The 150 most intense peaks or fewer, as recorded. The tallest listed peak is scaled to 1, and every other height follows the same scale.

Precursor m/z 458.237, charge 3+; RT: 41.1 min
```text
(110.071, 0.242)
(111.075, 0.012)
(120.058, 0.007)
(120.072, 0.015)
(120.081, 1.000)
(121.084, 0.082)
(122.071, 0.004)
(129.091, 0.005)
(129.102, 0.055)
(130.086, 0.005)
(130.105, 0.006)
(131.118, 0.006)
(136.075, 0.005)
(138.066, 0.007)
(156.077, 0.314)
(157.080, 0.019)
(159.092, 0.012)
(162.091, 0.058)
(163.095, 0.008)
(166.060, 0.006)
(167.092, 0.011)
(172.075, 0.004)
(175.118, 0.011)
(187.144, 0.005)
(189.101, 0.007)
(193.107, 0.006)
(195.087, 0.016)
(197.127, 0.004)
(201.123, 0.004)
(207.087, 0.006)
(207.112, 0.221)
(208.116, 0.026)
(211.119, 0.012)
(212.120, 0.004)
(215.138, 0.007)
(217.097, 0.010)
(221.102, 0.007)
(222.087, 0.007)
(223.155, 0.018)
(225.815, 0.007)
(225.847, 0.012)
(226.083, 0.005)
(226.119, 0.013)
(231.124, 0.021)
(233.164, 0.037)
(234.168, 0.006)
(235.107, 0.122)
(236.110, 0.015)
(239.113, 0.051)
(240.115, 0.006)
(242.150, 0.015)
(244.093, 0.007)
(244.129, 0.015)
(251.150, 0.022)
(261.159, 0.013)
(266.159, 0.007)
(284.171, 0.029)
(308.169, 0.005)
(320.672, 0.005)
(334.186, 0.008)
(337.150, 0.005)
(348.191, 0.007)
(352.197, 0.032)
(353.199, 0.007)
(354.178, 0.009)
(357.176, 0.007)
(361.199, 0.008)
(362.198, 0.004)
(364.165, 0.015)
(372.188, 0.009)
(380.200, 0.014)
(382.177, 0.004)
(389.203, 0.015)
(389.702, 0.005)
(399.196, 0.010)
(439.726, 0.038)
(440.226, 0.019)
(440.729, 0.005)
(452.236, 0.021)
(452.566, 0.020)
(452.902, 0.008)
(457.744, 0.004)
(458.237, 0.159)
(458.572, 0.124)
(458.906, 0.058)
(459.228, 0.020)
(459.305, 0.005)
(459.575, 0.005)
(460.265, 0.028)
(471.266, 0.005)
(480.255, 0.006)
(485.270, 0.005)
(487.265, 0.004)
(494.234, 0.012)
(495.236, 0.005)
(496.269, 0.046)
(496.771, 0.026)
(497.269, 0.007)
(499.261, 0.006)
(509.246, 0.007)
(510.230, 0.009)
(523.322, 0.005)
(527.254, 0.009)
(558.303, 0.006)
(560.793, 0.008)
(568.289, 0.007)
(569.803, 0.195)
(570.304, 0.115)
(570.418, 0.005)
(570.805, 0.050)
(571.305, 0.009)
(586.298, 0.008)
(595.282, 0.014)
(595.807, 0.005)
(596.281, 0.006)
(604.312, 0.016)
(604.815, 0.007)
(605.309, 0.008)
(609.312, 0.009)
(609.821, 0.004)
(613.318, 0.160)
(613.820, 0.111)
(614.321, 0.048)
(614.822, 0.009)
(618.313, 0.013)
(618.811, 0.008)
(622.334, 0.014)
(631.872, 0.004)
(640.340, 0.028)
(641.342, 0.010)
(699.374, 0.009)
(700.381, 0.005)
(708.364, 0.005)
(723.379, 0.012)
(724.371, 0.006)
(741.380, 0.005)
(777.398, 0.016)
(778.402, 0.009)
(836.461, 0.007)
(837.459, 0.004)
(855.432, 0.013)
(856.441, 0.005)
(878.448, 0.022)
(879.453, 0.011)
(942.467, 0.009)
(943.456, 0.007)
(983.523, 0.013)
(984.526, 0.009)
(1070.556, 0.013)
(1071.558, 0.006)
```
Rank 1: FSFITHLQDKH (prob. 99%)
Molecular formula: C64H93N17O17 | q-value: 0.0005 | From protein: AT-rich interactive domain-containing protein 2 (ARID2, Q68CP9) | Residues: 1680-1690 | Residues whose order the peaks leave open: none
Fragment matches: Imm-H = 110.071, Imm-H isotope = 111.075, Imm-F = 120.081, Imm-F isotope = 121.084, y1-H2O = 138.066, y1 = 156.077, y1 isotope = 157.080, internal IT-CO = 187.144, internal IT-H2O = 197.127, a2 = 207.112, a2 isotope = 208.116, internal TH-CO = 211.119, internal TH-CO isotope = 212.120, internal IT = 215.138, b2-H2O = 217.097, internal TH-H2O = 221.102, internal HL-CO = 223.155, internal FI-CO = 233.164, internal FI-CO isotope = 234.168, b2 = 235.107, b2 isotope = 236.110, internal TH = 239.113, internal TH isotope = 240.115, internal LQ = 242.150, internal QD = 244.093, internal DK = 244.129, internal HL = 251.150, internal FI = 261.159, y2-H2O = 266.159, y2 = 284.171, y5++ = 320.672, internal ITH-H2O = 334.186, internal SFI = 348.191, internal ITH = 352.197, internal ITH isotope = 353.199, a3 = 354.178, internal LQD = 357.176, b3-H2O = 364.165, internal QDK = 372.188, y6-H2O++ = 380.200, b3 = 382.177, y6++ = 389.203, y6++ isotope = 389.702, y3 = 399.196, y7++ = 439.726, y7++ isotope = 440.226, y7++ 2nd isotope = 440.729, p-H2O+++ = 452.236, p-H2O+++ isotope = 452.566, p-H2O+++ 2nd isotope = 452.902, p+++ = 458.237, p+++ isotope = 458.572, p+++ 2nd isotope = 458.906, internal THLQ = 480.255, internal LQDK = 485.270, y8-H2O++ = 487.265, internal HLQD = 494.234, internal HLQD isotope = 495.236, y8++ = 496.269, y8++ isotope = 496.771, y8++ 2nd isotope = 497.269, y4-H2O = 509.246, y4-NH3 = 510.230, y4 = 527.254, y9-H2O++ = 560.793, y9++ = 569.803, y9++ isotope = 570.304, y9++ 2nd isotope = 570.805, y9++ 3rd isotope = 571.305, y10-H2O++ = 604.312, y10-H2O++ isotope = 604.815, b10++ = 609.312, y10++ = 613.318, y10++ isotope = 613.820, y10++ 2nd isotope = 614.321, y10++ 3rd isotope = 614.822, y5-H2O = 622.334, y5 = 640.340, y5 isotope = 641.342, y6 = 777.398, y6 isotope = 778.402, y7 = 878.448, y7 isotope = 879.453

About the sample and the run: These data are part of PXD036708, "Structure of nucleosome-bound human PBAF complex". The sample was taken from Homo sapiens. The sample: strain: Expi293F; material: purified recombinant PBAF complex bound to acetylated nucleosome; treatment: DSS cross-linking with ADP-BeF3. Protease used: trypsin. Mass spectrometer Q Exactive, fragmentation HCD.